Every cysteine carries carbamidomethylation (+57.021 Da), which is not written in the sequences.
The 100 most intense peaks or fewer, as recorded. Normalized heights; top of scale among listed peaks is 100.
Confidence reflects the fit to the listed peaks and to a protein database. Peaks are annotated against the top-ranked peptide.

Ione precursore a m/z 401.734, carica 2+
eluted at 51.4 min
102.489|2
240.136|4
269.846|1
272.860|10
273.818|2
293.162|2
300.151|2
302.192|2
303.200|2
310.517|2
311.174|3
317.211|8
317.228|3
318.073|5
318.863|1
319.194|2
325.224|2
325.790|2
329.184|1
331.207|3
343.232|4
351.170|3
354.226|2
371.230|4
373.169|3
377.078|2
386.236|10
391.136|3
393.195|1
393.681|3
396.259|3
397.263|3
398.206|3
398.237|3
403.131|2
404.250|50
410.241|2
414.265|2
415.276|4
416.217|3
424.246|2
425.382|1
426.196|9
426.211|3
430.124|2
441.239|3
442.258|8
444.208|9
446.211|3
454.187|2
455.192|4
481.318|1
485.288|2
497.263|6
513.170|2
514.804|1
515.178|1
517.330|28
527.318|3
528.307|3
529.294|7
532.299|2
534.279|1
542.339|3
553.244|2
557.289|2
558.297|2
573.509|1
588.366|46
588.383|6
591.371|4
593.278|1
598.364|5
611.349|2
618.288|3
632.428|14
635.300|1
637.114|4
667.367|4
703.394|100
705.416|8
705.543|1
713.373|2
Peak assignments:
int. LEK	371.230
y3-H2O	386.236
y3	404.250
y4	517.330
y5	588.366
y6	703.394
Call: VDALEKK
Posterior probability: 0.65

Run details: The specimen is from Bos taurus. The sample: strain: Holstein (donor dams); material: pooled embryos; setting: developed in vivo; time: 8-12 cell stage. The proteins were cleaved with trypsin. The data come from timsTOF Pro.